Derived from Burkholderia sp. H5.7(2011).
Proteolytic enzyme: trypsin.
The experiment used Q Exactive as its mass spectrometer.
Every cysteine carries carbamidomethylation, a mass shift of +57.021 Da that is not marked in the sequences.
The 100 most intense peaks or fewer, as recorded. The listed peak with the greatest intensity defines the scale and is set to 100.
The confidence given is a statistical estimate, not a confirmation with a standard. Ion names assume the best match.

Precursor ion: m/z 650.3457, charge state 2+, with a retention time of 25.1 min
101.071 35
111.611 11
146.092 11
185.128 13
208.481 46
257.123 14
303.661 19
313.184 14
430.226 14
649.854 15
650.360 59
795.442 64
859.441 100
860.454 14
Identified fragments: y7 859.441, y7-CH4SO 795.442, imm. Q 101.071, y7 2+ 430.226, int(QQ) 257.123, b3 313.184, b2 185.128
Sequence: LAQQPQAM[+15.9949]QLR, 0.90
Mods: oxidation on M8; Error: +0.3 ppm; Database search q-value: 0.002